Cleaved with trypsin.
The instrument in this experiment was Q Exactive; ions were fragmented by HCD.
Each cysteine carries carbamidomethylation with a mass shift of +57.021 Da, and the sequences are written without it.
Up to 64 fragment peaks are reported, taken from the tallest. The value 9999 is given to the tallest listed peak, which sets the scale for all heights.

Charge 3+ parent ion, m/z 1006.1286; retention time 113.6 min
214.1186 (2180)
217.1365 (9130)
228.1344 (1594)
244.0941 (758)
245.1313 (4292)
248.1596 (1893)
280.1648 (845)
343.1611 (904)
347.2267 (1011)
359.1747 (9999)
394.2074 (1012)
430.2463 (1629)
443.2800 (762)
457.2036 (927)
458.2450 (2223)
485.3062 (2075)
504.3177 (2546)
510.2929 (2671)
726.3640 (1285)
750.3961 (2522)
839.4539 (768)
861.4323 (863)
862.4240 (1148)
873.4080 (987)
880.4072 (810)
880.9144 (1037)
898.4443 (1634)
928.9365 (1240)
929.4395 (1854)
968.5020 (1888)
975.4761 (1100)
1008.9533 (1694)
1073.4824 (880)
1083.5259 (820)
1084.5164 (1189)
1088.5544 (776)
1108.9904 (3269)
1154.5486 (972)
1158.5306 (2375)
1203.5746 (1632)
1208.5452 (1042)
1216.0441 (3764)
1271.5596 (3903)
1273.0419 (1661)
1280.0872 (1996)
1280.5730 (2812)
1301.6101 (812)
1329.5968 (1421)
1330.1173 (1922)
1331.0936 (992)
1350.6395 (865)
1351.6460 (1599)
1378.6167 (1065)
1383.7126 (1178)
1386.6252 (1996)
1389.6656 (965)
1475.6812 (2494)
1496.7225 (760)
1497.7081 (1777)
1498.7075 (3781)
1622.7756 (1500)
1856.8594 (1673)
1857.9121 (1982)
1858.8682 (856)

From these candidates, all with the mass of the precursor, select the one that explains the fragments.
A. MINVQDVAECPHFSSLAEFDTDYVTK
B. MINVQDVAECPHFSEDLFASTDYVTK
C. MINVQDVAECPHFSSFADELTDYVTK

MINVQDVAECPHFSSFADELTDYVTK, candidate C.

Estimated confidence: secure, 99%
What each peak is: 248.1596: y2; 347.2267: y3; 510.2929: y4; 726.3640: y6; 839.4539: y7; 968.5020: y8; 1083.5259: y9; 1154.5486: y10; 1301.6101: y11; 1475.6812: y13; 1622.7756: y14; 880.4072: y15++; 1856.8594: y16; 928.9365: y16++; 1008.9533: y17++; 1073.4824: y18++; 1108.9904: y19++; 1158.5306: y20++; 1216.0441: y21++; 1280.0872: y22++; 1329.5968: y23++; 1386.6252: y24++; 245.1313: b2; 359.1747: b3; 458.2450: b4; 1271.5596: y22-NH3++; 217.1365: a2; 430.2463: a4; 214.1186: int NV; 228.1344: int IN; 244.0941: int QD; 343.1611: int VQD; 457.2036: int NVQD; 880.9144: y15++ iso1; 929.4395: y16++ iso1